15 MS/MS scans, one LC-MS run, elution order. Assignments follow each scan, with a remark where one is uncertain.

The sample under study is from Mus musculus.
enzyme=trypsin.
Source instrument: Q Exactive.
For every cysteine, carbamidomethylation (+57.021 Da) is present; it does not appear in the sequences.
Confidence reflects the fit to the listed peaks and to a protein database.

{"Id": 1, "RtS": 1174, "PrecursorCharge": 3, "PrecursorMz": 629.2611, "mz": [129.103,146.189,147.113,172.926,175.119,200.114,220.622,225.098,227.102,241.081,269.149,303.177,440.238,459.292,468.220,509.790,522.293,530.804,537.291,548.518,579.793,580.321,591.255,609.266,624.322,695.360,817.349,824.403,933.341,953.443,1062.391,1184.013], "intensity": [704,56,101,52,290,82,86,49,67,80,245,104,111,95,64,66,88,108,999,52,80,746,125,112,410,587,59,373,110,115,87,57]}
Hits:
1. VSEHSS[+79.9663]PEEEASPHQR (60%)
2. VSEHS[+79.9663]SPEEEASPHQR (20%)
3. VS[+79.9663]EHSSPEEEASPHQR (20%)
Peaks accounted for, assuming the first:
175.119  y1
220.622  y3^2+
225.098  int HS
227.102  int PE
269.149  y4^2+
303.177  y2
440.238  y3
468.220  y8-H2O^2+
537.291  y4
609.266  b6-H3PO4
624.322  y5
695.360  y6
824.403  y7
933.341  b8
953.443  y8
1062.391  b9

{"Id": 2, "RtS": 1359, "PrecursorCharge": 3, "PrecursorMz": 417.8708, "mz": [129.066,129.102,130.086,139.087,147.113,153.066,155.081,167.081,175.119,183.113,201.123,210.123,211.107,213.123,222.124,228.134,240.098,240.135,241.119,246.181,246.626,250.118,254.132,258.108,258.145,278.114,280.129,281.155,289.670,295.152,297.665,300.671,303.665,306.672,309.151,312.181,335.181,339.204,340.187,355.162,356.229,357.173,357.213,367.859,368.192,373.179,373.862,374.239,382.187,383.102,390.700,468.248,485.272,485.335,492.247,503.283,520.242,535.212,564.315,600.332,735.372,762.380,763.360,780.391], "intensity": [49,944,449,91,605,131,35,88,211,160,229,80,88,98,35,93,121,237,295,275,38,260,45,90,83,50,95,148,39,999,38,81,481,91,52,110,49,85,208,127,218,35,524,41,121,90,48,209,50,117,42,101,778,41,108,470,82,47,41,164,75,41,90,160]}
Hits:
1. KEVQS[+79.9663]PEQVK (99%)
Peaks accounted for:
129.102  y1-H2O
130.086  y1-NH3
147.113  y1
228.134  int VQ
240.098  int EQ-H2O
240.135  b2-H2O
241.119  b2-NH3
246.181  y2
258.108  int EQ
258.145  b2
300.671  y5^2+
335.181  y6-H3PO4^2+
339.204  b3-H2O
340.187  b3-NH3
355.162  int PEQ
356.229  y3-H2O
357.213  b3
374.239  y3
390.700  b7-H3PO4^2+
468.248  b4-NH3
485.272  b4
503.283  y4
600.332  y5
780.391  b7-H3PO4

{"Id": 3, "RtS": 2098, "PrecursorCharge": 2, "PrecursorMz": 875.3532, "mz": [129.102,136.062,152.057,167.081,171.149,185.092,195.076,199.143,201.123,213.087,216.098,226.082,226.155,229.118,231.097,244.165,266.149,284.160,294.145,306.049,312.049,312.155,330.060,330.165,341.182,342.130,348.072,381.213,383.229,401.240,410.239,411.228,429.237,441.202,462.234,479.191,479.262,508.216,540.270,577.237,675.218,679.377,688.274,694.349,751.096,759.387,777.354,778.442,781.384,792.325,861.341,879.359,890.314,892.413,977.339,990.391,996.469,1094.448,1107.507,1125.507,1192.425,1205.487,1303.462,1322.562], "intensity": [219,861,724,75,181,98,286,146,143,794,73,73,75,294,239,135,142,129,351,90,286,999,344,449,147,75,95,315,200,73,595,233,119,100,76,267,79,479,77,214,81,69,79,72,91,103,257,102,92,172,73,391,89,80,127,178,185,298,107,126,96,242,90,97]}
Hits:
1. ETVVESQSSQS[+79.9663]PS[+79.9663]PK (98%)
Peaks accounted for:
129.102  y1-H2O
171.149  int VV-CO
199.143  int VV
201.123  int TV
213.087  b2-H2O
216.098  int SQ
226.155  y2-H2O
229.118  int VE
231.097  b2
244.165  y2
312.155  b3-H2O
330.165  b3
401.240  a4
410.239  y4-H3PO4
411.228  b4-H2O
429.237  b4
508.216  y4
540.270  b5-H2O
577.237  y5-H3PO4
675.218  y5
792.325  y7-H3PO4
879.359  y8-H3PO4
890.314  y7
977.339  y8
1094.448  y10-H3PO4
1192.425  y10
1303.462  y11-H2O
1322.562  y12-H3PO4

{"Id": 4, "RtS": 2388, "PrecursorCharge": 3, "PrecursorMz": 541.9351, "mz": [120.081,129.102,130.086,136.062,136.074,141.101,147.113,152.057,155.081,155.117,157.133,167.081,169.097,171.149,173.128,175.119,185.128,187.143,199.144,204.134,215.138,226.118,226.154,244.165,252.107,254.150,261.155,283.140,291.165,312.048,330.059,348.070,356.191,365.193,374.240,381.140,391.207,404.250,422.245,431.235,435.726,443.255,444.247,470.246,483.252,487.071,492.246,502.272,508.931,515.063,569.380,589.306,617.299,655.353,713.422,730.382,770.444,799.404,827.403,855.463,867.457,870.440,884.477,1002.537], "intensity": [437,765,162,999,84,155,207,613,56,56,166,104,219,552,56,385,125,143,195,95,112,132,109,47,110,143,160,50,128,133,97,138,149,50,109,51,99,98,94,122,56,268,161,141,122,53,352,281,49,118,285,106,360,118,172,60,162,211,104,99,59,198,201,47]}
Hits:
1. SAS[+79.9663]KPAFSINHLSGK (50%)
2. S[+79.9663]ASKPAFSINHLSGK (40%)
Peaks accounted for, assuming the first:
120.081  imm. F
129.102  y1-H2O
130.086  y1-NH3
147.113  y1
204.134  y2
291.165  y3
356.191  b4-H3PO4
404.250  y4
655.353  y6
855.463  y8
1002.537  y9

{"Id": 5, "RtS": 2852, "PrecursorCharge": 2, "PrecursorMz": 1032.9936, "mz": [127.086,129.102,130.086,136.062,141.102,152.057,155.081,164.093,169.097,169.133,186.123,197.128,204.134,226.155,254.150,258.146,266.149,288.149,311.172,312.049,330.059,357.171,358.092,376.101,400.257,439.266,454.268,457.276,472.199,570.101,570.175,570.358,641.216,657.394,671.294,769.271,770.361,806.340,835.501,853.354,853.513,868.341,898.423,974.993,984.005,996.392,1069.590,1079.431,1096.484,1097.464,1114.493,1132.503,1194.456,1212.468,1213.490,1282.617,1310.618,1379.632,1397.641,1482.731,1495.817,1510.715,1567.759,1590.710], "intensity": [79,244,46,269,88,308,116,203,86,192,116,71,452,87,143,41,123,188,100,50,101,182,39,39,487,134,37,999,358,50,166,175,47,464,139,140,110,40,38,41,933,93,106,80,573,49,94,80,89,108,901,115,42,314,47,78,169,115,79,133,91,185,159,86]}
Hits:
1. RMS[+79.9663]DAQVQTDPVSIGPVGK (99%)
Peaks accounted for:
127.086  int GP-CO
129.102  y1-H2O
130.086  y1-NH3
155.081  int GP
169.133  int PV-CO
186.123  y2-H2O
197.128  int PV
204.134  y2
254.150  int GPV
258.146  int SIG
288.149  b2
311.172  int GPVG
357.171  b3-H3PO4
400.257  y4
454.268  int PVSIG
457.276  y5
472.199  b4-H3PO4
570.175  b4
570.358  y6
641.216  b5
657.394  y7
671.294  b6-H3PO4
769.271  b6
770.361  b7-H3PO4
835.501  y9-H2O
853.513  y9
868.341  b7
898.423  b8-H3PO4
984.005  parent-H3PO4^2+
996.392  b8
1069.590  y11
1079.431  b9-H2O
1114.493  b10-H3PO4
1194.456  b10-H2O
1212.468  b10
1310.618  b12-H3PO4
1397.641  b13-H3PO4
1495.817  y15
1510.715  b14-H3PO4
1567.759  b15-H3PO4
1590.710  b14-H2O

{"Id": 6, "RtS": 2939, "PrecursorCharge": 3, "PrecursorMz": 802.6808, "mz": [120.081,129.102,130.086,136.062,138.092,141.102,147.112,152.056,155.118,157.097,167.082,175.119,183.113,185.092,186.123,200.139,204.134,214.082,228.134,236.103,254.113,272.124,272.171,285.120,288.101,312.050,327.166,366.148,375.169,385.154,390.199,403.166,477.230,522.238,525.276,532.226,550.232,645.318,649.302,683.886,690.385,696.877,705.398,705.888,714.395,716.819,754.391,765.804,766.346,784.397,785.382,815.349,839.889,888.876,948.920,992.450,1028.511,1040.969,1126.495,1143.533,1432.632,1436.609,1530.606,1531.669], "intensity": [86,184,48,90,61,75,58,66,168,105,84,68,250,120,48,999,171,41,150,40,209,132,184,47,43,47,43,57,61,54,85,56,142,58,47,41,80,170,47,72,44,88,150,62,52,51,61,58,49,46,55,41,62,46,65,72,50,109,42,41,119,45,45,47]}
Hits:
1. NLPSSMFVSSDDASRS[+79.9663]PASGEGK (85%)
2. NLPSSMFVSSDDAS[+79.9663]RSPASGEGK (15%)
Peaks accounted for, assuming the first:
120.081  imm. F
129.102  y1-H2O
130.086  y1-NH3
147.112  y1
157.097  int PS-CO
167.082  int PS-H2O
185.092  int PS
186.123  y2-H2O
200.139  a2
204.134  y2
228.134  b2
254.113  int PSS-H2O
272.124  int PSS
366.148  int SMF
390.199  y4
403.166  int PSSM
477.230  y5
550.232  int PSSMF
645.318  y7
649.302  int PSSMFV
716.819  y15-H3PO4^2+
765.804  y15^2+
766.346  y16-H3PO4^2+
815.349  y16^2+
839.889  y17-H3PO4^2+
888.876  y17^2+
948.920  y19-H3PO4^2+
1028.511  y11-H3PO4
1040.969  y21-H3PO4^2+
1126.495  y11
1143.533  y12-H3PO4
1432.632  y15-H3PO4
1530.606  y15

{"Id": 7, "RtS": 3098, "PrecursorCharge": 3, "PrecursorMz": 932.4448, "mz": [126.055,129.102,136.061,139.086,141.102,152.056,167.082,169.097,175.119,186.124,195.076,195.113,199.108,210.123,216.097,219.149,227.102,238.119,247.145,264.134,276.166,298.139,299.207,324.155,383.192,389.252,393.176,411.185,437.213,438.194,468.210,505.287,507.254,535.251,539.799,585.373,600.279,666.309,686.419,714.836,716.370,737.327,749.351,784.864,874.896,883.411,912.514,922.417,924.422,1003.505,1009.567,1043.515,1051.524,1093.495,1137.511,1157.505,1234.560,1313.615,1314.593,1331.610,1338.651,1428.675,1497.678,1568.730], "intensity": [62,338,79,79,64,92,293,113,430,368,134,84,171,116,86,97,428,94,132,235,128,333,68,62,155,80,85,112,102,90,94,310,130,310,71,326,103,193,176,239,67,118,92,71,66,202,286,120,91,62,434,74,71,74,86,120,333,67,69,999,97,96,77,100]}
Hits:
1. [-17.0265]-QDAIGKPPPSSTSAGNQS[+79.9663]PPETPVLTR (75%)
2. [-17.0265]-QDAIGKPPPS[+79.9663]STSAGNQSPPETPVLTR (5%)
Peaks accounted for, assuming the first:
175.119  y1
186.124  y3-H2O^2+
216.097  int SAG
276.166  y2
299.207  int IGK
324.155  int PPE
383.192  a4
389.252  y3
393.176  b4-H2O
411.185  b4
468.210  b5
505.287  y9^2+
539.799  y10-H3PO4^2+
585.373  y5
686.419  y6
912.514  y8
1009.567  y9
1043.515  b11-H2O
1051.524  y21-H3PO4^2+

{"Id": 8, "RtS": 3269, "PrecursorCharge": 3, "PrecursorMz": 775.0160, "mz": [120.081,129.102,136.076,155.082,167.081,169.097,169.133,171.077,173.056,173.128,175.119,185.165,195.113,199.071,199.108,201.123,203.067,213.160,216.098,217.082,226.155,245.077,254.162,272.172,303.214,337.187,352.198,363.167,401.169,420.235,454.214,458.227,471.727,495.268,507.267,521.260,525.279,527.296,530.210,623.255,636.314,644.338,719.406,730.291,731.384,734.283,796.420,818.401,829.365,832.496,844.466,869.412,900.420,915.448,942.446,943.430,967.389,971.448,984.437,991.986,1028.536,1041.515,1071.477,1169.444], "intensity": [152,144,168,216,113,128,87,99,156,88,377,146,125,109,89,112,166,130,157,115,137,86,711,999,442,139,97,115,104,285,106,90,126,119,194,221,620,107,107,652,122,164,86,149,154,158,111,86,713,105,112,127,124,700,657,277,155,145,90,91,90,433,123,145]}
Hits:
1. RPPS[+79.9663]PDVIVLSDSEQPSS[+79.9663]PR (90%)
2. RPPS[+79.9663]PDVIVLSDSEQPS[+79.9663]SPR (10%)
Peaks accounted for, assuming the first:
173.128  int LS-CO
175.119  y1
185.165  int VI-CO
195.113  int PP
199.071  int SE-H2O
201.123  int LS
203.067  int SD
213.160  int VI
217.082  int SE
254.162  b2
272.172  y2
420.235  b4-H3PO4
471.727  b8^2+
521.260  b9^2+
525.279  y5-H3PO4
623.255  y5
730.291  b6
731.384  b7-H3PO4
734.283  y6-NH3
829.365  b7
844.466  b8-H3PO4
869.412  y8-H3PO4
942.446  b8
967.389  y8
984.437  y9-H3PO4
1041.515  b9
1071.477  y10-H3PO4
1169.444  y10

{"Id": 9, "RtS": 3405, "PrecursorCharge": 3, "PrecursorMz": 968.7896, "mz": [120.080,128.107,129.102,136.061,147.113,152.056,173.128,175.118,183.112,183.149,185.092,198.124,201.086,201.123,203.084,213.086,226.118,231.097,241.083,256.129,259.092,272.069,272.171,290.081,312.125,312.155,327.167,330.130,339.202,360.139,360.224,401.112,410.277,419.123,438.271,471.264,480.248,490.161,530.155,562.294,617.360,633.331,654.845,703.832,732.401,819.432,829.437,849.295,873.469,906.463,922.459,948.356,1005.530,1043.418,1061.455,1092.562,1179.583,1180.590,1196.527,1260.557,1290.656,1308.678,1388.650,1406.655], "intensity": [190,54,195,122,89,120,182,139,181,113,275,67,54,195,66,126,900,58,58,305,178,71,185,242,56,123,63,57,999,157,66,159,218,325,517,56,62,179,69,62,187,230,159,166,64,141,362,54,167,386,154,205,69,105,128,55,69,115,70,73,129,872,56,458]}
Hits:
1. VTEECEEAIPQLVPIGET[+79.9663]PDKENVK (90%)
Peaks accounted for:
129.102  y1-H2O
147.113  y1
173.128  a2
183.112  b2-H2O
201.123  b2
312.155  b3-H2O
330.130  int EEA
339.202  int IPQ
360.139  int TEE
360.224  y3
401.112  int EEC-H2O
419.123  int EEC
438.271  int PQLV
471.264  y4-H2O
490.161  int CEEA
617.360  y5
654.845  y12-H3PO4^2+
703.832  y12^2+
732.401  y6
829.437  y7
873.469  y16-H3PO4^2+
922.459  y16^2+
948.356  b8
1005.530  y18-H2O^2+
1043.418  b9-H2O
1061.455  b9
1196.527  y10
1308.678  y12-H3PO4
1388.650  y12-H2O
1406.655  y12

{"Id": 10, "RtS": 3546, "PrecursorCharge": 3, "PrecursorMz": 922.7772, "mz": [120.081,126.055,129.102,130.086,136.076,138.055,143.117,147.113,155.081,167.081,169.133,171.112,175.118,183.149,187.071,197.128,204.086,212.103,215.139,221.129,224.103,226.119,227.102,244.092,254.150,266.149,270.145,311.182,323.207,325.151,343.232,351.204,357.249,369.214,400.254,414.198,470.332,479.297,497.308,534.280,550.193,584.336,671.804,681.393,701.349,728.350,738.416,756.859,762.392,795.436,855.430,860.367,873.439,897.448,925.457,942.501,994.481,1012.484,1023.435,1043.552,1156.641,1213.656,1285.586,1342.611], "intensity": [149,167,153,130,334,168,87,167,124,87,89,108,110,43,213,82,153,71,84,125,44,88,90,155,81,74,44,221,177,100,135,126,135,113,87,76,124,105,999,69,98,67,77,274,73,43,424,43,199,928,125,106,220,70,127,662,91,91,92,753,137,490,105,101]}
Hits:
1. GPRPGS[+79.9663]LDYSSGEGLGLTFGGPSPGPVK (99%)
Peaks accounted for:
120.081  imm. F
129.102  y1-H2O
130.086  y1-NH3
136.076  imm. Y
143.117  int GL-CO
147.113  y1
155.081  b2
169.133  int PV-CO
171.112  int GL
187.071  int GE
197.128  int PV
212.103  int GGP
215.139  int LT
244.092  int GEG
254.150  int GPV
311.182  b3
343.232  y3
351.204  int PGPV
400.254  y4
497.308  y5
534.280  b6-H3PO4
550.193  int PGS[+79.9663]LD
584.336  y6
671.804  b14-H3PO4^2+
681.393  y7
728.350  b15-H3PO4^2+
738.416  y8
756.859  b16-H3PO4^2+
762.392  b8-H3PO4
795.436  y9
860.367  b8
925.457  b9-H3PO4
942.501  y10
994.481  b21-H3PO4^2+
1012.484  b10-H3PO4
1023.435  b9
1043.552  y11
1156.641  y12
1213.656  y13
1285.586  b13-H3PO4
1342.611  b14-H3PO4

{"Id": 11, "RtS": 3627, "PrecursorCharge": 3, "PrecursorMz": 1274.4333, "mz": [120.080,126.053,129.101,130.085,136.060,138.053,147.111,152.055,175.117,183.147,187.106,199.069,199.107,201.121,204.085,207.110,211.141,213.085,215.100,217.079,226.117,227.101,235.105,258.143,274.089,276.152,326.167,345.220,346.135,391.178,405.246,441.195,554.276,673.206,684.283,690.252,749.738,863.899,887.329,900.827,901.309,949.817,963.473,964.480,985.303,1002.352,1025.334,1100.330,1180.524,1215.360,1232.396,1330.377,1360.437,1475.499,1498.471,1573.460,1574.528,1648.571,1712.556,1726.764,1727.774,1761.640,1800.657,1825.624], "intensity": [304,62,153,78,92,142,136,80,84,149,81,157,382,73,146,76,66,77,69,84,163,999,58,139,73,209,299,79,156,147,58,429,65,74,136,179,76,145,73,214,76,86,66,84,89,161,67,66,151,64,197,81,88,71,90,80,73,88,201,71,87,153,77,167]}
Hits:
1. FSEMMDHM[+15.9949]GGDEDVDLPEVDGADDDS[+79.9663]QDS[+79.9663]DDEK (40%)
2. FSEMM[+15.9949]DHMGGDEDVDLPEVDGADDDS[+79.9663]QDS[+79.9663]DDEK (30%)
3. FSEM[+15.9949]MDHMGGDEDVDLPEVDGADDDS[+79.9663]QDS[+79.9663]DDEK (25%)
Peaks accounted for, assuming the first:
120.080  imm. F
129.101  y1-H2O
130.085  y1-NH3
147.111  y1
207.110  a2
235.105  b2
258.143  y2-H2O
276.152  y2
326.167  int DLP
346.135  b3-H2O
391.178  y3
441.195  int PEVD
673.206  y5
690.252  y6-H3PO4
749.738  b13^2+
949.817  y17-H3PO4^2+
985.303  y8-H3PO4
1025.334  b8
1100.330  y9-H3PO4
1215.360  y10-H3PO4
1330.377  y11-H3PO4
1498.471  b13
1573.460  y14-H3PO4
1648.571  b15-CH4SO
1712.556  b15
1761.640  b16-CH4SO

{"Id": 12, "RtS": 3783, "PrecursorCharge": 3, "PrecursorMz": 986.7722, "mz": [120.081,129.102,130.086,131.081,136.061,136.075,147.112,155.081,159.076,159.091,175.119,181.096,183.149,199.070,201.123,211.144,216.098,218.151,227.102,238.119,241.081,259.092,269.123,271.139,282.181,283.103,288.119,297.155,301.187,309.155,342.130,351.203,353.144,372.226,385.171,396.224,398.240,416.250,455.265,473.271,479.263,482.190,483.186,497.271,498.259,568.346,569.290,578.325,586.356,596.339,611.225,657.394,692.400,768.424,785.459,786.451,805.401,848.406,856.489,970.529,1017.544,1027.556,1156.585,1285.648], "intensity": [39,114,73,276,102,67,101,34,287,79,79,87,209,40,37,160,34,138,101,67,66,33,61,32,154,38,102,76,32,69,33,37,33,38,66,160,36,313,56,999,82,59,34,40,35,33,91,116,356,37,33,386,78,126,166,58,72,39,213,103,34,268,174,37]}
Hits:
1. SAEPLANT[+79.9663]VLAS[+79.9663]ETEEEGNAQALGPTAK (65%)
2. SAEPLANT[+79.9663]VLASET[+79.9663]EEEGNAQALGPTAK (30%)
3. SAEPLANTVLAS[+79.9663]ET[+79.9663]EEEGNAQALGPTAK (5%)
Peaks accounted for, assuming the first:
129.102  y1-H2O
130.086  y1-NH3
131.081  a2
147.112  y1
155.081  int GP
159.076  b2
183.149  int PL-CO
201.123  y2-NH3
211.144  int PL
218.151  y2
227.102  int EP
241.081  int EE-H2O
259.092  int EE
271.139  int AQA
282.181  int PLA
288.119  b3
301.187  y3-H2O
385.171  b4
396.224  int PLAN
398.240  y4-H2O
416.250  y4
455.265  y5-H2O
473.271  y5
498.259  b5
568.346  y6-H2O
569.290  b6
586.356  y6
657.394  y7
768.424  y8-NH3
785.459  y8
856.489  y9
970.529  y10
1027.556  y11
1156.585  y12
1285.648  y13

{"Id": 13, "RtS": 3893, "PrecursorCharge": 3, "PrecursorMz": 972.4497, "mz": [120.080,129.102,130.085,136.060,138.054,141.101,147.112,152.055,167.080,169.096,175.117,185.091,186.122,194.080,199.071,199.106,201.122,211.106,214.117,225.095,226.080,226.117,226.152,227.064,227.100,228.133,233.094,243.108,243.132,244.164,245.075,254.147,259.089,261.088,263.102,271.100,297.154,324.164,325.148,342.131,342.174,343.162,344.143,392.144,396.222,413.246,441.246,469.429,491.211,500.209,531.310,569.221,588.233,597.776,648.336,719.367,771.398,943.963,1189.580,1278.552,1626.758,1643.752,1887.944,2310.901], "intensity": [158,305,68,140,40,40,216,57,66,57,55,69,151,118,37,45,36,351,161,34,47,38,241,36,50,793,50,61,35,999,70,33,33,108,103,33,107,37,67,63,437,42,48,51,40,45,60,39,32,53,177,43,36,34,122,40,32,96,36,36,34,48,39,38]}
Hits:
1. VQNVEDFVPEDGLDRS[+79.9663]FLEDTSVPK (85%)
Peaks accounted for:
120.080  imm. F
129.102  y1-H2O
130.085  y1-NH3
147.112  y1
186.122  int NV-CO
199.106  int PE-CO
211.106  b2-NH3
214.117  int NV
226.152  y2-H2O
227.064  int ED-H2O
227.100  int PE
228.133  b2
243.108  int QN
243.132  int LE
244.164  y2
245.075  int ED
263.102  int DF
324.164  b3-H2O
325.148  b3-NH3
342.174  b3
344.143  int VED
392.144  int EDF
413.246  a4
441.246  b4
491.211  int VEDF
531.310  y5
943.963  y17-H3PO4^2+
1643.752  y14

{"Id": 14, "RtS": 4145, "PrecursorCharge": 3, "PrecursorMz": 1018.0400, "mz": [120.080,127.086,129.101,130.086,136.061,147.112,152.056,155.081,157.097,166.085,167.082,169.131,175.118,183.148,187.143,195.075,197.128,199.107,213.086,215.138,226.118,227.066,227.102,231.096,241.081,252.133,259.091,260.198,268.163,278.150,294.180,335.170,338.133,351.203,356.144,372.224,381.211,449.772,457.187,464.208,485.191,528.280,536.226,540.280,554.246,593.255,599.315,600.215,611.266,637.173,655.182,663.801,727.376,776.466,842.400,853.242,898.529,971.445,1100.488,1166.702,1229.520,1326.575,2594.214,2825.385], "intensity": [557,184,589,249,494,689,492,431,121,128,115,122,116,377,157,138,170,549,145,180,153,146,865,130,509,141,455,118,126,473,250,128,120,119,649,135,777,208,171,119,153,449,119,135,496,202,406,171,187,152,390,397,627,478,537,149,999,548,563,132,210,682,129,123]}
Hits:
1. [-17.0265]-QDEDS[+79.9663]DSEM[+15.9949]GPPTEEPEEEDGAAFSFK (80%)
2. [-17.0265]-QDEDSDS[+79.9663]EM[+15.9949]GPPTEEPEEEDGAAFSFK (10%)
Peaks accounted for, assuming the first:
120.080  imm. F
129.101  y1-H2O
130.086  y1-NH3
147.112  y1
227.066  b2
252.133  int GPP
294.180  y2
338.133  int EEP-H2O
356.144  int EEP
381.211  y3
528.280  y4
554.246  int PPTEE
599.315  y5
600.215  int PEEED
655.182  b6-H3PO4
663.801  y12^2+
727.376  y7
842.400  y8
971.445  y9
1100.488  y10
1229.520  y11
1326.575  y12

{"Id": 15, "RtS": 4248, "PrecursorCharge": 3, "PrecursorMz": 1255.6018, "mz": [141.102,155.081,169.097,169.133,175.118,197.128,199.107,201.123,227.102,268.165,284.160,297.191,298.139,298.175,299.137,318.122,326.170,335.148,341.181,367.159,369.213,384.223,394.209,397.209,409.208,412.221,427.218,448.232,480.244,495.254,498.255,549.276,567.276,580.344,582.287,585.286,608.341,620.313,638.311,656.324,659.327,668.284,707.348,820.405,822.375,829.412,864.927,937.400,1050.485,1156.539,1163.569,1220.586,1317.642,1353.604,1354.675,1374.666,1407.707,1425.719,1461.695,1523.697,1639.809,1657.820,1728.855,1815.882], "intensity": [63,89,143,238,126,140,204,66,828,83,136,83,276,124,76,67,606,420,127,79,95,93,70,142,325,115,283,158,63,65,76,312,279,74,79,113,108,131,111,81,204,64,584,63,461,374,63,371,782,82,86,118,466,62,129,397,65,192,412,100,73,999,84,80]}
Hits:
1. LAS[+79.9663]PSGSTSSGLEVVAPEVTSAPVSGPGILDDSATICR (25%)
2. LASPSGSTS[+79.9663]SGLEVVAPEVTSAPVSGPGILDDSATICR (15%)
3. LASPS[+79.9663]GSTSSGLEVVAPEVTSAPVSGPGILDDSATICR (15%)
4. LASPSGS[+79.9663]TSSGLEVVAPEVTSAPVSGPGILDDSATICR (15%)
Peaks accounted for, assuming the first:
141.102  int AP-CO
155.081  int GP
169.097  int AP
169.133  int PV-CO
175.118  y1
197.128  int PV
199.107  int PE-CO
201.123  int VT
227.102  int PE
268.165  int VAP
284.160  int PVS
298.139  int APE
299.137  int SGPG
318.122  y2-NH3
326.170  int PEV
335.148  y2
341.181  int PVSG
397.209  int VAPE
427.218  int PEVT
448.232  y3
495.254  b6-H3PO4
549.276  y4
582.287  y10^2+
585.286  int PEVTSA
620.313  y5
659.327  y12^2+
707.348  y6
820.405  y16-H2O^2+
822.375  y7
829.412  y16^2+
864.927  y17^2+
937.400  y8
1050.485  y9
1156.539  b13-H3PO4
1163.569  y10
1220.586  y11
1317.642  y12
1354.675  b15-H3PO4
1374.666  y13
1425.719  b16-H3PO4
1461.695  y14
1523.697  b16
1639.809  y16-H2O
1657.820  y16
1728.855  y17
1815.882  y18